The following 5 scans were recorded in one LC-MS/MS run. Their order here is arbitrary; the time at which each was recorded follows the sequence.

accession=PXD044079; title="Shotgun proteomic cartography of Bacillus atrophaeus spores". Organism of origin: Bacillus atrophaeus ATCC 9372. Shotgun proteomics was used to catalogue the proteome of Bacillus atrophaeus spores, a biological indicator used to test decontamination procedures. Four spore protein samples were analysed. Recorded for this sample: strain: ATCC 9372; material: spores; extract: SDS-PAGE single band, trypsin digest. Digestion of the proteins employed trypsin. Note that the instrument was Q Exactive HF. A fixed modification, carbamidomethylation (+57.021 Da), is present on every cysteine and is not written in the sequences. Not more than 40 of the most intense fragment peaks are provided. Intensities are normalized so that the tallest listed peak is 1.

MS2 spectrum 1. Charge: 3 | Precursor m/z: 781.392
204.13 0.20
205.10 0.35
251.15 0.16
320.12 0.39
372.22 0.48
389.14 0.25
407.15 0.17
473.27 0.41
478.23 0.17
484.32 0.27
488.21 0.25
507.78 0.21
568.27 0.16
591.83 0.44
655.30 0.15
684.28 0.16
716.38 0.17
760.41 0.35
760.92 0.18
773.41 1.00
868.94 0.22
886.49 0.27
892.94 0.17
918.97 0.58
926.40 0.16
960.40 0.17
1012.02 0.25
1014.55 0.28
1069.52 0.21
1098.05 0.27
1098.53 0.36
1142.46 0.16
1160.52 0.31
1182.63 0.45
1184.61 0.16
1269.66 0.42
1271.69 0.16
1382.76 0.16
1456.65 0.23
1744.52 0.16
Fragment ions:
204.13	y2 +GK
372.22	y4 +PA
473.27	y5 +T
716.38	y7 +KD
773.41	y8 +G
886.49	y9 +I
1014.55	y11 +GA
507.78	y11++
1182.63	y13 +PA
591.83	y13++
1269.66	y14 +S
1382.76	y15 +I
760.41	y16++ +H
918.97	y19++ +TTD
1012.02	y21++ +SV
1069.52	y22++ +D
1098.05	y23++ +G
205.10	b2 +FG
320.12	b3 +D
407.15	b4 +S
960.40	b9
1160.52	b11 +IS
1456.65	b15
1098.53	b23++
389.14	b4-H2O
488.21	b5-H2O
868.94	b18-H2O++
251.15	int HI
Proposed sequence: FGDSVTTDHISPAGAIGKDTPAGK [99%]
tR = 63.2 min

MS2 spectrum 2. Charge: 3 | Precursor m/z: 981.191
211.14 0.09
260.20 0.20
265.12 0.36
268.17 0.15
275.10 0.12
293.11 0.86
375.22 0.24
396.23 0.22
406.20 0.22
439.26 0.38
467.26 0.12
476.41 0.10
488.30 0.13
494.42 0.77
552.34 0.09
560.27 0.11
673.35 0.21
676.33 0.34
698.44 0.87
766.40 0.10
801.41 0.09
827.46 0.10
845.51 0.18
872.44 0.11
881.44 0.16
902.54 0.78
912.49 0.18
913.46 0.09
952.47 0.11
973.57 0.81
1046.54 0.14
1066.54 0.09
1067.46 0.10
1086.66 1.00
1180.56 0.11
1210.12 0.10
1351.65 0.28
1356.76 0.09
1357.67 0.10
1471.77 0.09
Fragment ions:
260.20	y2 +IK
375.22	y3 +D
488.30	y4 +I
698.44	y6 +PL
845.51	y7 +F
902.54	y8 +G
973.57	y9 +A
1086.66	y10 +I
293.11	b2 +EY
406.20	b3 +I
673.35	b6 +PAV
801.41	b7 +Q
872.44	b8 +A
1357.67	b13
275.10	b2-H2O
265.12	a2
211.14	int IP
268.17	int PAV
396.23	int PAVQ
439.26	int PLID
467.26	int PAVQA
552.34	int PLIDI
Proposed sequence: EYIPAVQAGLEDALDNGVIAGFPLIDIK [99%]
tR = 123.3 min

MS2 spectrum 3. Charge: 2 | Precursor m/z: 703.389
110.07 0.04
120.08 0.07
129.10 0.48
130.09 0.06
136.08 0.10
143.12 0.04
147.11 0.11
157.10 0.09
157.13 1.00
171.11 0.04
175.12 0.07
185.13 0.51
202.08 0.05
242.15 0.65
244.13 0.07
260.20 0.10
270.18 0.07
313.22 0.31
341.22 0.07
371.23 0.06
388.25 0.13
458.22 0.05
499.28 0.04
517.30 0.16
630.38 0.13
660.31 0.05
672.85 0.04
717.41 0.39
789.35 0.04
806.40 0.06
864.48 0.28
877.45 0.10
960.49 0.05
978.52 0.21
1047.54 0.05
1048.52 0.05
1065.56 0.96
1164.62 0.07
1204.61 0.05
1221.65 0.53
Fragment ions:
147.11	y1 +K
260.20	y2 +L
388.25	y3 +Q
517.30	y4 +E
630.38	y5 +L
717.41	y6 +S
864.48	y7 +F
978.52	y8 +N
1065.56	y9 +S
1164.62	y10 +V
1221.65	y11 +G
185.13	b2 +AI
242.15	b3 +G
341.22	b4 +V
129.10	y1-H2O
130.09	y1-NH3
371.23	y3-NH3
499.28	y4-H2O
1047.54	y9-H2O
1048.52	y9-NH3
1204.61	y11-NH3
157.13	a2
313.22	a4
143.12	int IG-CO
157.10	int GV
171.11	int IG
202.08	int SN
244.13	int GVS
270.18	int IGV
458.22	int SLEQ
120.08	F immonium
Proposed sequence: AIGVSNFSLEQLK [99%]
tR = 101.3 min

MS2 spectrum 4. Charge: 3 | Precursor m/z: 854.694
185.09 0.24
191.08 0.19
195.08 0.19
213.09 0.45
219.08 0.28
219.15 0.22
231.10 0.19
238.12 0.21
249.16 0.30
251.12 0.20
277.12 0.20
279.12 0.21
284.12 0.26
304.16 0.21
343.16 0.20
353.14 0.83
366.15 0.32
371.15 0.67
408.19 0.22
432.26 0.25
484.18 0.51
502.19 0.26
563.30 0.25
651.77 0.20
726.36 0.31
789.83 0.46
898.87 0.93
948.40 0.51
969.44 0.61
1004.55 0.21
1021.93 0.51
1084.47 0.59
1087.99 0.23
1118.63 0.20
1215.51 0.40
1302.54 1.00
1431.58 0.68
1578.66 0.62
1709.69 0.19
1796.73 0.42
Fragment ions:
304.16	y2 +ER
432.26	y3 +K
563.30	y4 +M
726.36	y5 +Y
969.44	y7 +NE
1084.47	y8 +D
1215.51	y9 +M
1302.54	y10 +S
651.77	y10++
1431.58	y11 +E
1578.66	y12 +F
789.83	y12++
1709.69	y13 +M
1796.73	y14 +S
898.87	y14++
948.40	y15++ +V
1021.93	y16++ +F
231.10	b2 +ET
213.09	b2-H2O
284.12	b3-H2O
371.15	b4-H2O
502.19	b5-H2O
191.08	int SM-CO
219.08	int SM
251.12	int MF-CO
277.12	int FE
279.12	int MF
366.15	int SMF
Proposed sequence: ETASMFVSMFESMDNEYMKER [99%]
tR = 116.3 min

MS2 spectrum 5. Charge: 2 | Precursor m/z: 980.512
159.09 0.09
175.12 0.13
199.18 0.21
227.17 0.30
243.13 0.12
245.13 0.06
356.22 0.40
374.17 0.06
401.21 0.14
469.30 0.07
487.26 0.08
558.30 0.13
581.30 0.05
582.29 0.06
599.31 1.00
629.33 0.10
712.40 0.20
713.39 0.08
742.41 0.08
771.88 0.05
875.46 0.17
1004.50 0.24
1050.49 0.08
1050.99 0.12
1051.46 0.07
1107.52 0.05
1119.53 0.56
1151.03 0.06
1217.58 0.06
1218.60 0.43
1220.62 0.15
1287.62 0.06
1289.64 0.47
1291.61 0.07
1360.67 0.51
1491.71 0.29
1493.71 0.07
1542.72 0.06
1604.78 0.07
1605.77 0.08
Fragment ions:
175.12	y1 +R
401.21	y3 +PE
599.31	y5 +PT
712.40	y6 +I
875.46	y7 +Y
1004.50	y8 +E
1119.53	y9 +D
1218.60	y10 +V
1289.64	y11 +A
1360.67	y12 +A
1491.71	y13 +M
1604.78	y14 +L
227.17	b2 +IL
356.22	b3 +E
469.30	b4 +L
742.41	b7 +MAA
581.30	y5-H2O
582.29	y5-NH3
199.18	a2
243.13	int LE
245.13	int LM
374.17	int ELM
487.26	int LELM
1605.77	y14 M+1
Proposed sequence: ILELMAAVDEYIPTPER [99%]
tR = 119.6 min